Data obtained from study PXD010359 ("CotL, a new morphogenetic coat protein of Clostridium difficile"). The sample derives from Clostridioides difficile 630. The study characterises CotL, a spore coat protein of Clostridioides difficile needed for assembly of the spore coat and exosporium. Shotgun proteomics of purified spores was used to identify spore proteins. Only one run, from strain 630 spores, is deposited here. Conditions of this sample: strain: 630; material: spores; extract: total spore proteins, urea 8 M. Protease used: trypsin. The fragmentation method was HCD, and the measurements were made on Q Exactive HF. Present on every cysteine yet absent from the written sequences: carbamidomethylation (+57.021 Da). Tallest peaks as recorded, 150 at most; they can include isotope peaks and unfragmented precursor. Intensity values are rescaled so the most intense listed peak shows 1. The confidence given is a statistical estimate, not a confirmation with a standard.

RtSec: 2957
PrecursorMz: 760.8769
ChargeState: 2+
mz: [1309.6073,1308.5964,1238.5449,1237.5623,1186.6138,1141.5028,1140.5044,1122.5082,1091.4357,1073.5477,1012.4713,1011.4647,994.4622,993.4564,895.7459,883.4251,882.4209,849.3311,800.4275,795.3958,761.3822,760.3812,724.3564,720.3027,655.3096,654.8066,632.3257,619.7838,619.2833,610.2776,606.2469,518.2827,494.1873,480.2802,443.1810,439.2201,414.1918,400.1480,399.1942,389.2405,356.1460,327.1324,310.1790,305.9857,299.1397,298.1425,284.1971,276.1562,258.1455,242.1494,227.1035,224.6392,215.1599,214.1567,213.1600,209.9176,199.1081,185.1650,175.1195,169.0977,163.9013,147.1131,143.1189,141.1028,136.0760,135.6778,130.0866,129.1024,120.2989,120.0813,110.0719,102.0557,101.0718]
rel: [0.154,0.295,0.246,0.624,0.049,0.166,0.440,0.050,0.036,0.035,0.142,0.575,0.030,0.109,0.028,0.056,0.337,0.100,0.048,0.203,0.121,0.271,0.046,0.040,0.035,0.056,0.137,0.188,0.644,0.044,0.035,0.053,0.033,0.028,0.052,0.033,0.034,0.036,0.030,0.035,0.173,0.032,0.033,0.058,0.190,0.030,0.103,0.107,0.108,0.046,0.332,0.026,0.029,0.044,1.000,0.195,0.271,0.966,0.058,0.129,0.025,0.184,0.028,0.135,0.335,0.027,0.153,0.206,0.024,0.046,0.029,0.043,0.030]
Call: IVAPEESYNELEK 0.99
Modifications: none
Formula: C67H105N15O25
Error: -0.9 ppm
Intensity explained: 80%
Bonds covered: 11 of 12
Protein match: Serine--tRNA ligase (serS1A, Q183S4)
Neutral mass: 1519.739 Da
Annotation: 147.1131 = y1 | 276.1562 = y2 | 389.2405 = y3 | 518.2827 = y4 | 632.3257 = y5 | 795.3958 = y6 | 882.4209 = y7 | 1011.4647 = y8 | 1140.5044 = y9 | 1237.5623 = y10 | 619.2833 = y10²⁺ | 1308.5964 = y11 | 654.8066 = y11²⁺ | 213.1600 = b2 | 284.1971 = b3 | 129.1024 = y1-H2O | 130.0866 = y1-NH3 | 258.1455 = y2-H2O | 993.4564 = y8-H2O | 610.2776 = y10-H2O²⁺ | 185.1650 = a2 | 141.1028 = int. AP-CO | 169.0977 = int. AP | 199.1081 = int. PE-CO | 227.1035 = int. PE | 298.1425 = int. APE | 356.1460 = int. PEE | 443.1810 = int. PEES | 494.1873 = int. ESYN | 102.0557 = E immonium | 136.0760 = Y immonium | 619.7838 = y10²⁺ iso1 | 655.3096 = y11²⁺ iso1 | 883.4251 = y7 iso1 | 994.4622 = y8-H2O iso1 | 1012.4713 = y8 iso1 | 1141.5028 = y9 iso1 | 1309.6073 = y11 iso1